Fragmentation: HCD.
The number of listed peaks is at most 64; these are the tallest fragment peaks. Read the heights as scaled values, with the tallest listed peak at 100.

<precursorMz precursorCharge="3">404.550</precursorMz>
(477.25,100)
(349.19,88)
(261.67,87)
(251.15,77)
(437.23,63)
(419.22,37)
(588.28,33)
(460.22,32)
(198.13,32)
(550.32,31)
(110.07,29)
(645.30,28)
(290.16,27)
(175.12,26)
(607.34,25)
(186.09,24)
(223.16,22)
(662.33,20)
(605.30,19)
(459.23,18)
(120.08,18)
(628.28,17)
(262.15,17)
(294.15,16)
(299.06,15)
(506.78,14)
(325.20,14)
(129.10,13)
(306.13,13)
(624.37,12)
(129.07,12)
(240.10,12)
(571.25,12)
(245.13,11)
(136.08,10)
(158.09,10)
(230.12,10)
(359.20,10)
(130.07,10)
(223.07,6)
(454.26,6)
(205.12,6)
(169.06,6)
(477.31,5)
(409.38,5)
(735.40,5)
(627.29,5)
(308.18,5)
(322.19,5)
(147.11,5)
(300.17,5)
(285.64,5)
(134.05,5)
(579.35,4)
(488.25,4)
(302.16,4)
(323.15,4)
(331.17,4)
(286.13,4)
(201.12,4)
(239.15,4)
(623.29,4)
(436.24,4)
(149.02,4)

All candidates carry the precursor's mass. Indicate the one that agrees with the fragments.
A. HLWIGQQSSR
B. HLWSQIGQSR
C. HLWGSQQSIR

Option A. The b and y ions that match come to 11 for A, 4 for B and 3 for C.

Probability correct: 0.99
Matched peaks: 175.12 y1 | 262.15 y2 | 349.19 y3 | 477.25 y4 | 605.30 y5 | 662.33 y6 | 251.15 b2 | 437.23 b3 | 550.32 b4 | 607.34 b5 | 735.40 b6 | 158.09 y1-NH3 | 245.13 y2-NH3 | 331.17 y3-H2O | 459.23 y4-H2O | 460.22 y4-NH3 | 230.12 y4-H2O(2+) | 588.28 y5-NH3 | 294.15 y5-H2O(2+) | 645.30 y6-NH3 | 323.15 y6-NH3(2+) | 419.22 b3-H2O | 223.16 a2 | 579.35 a5 | 186.09 int. GQ | 300.17 int. LW | 110.07 Imm-H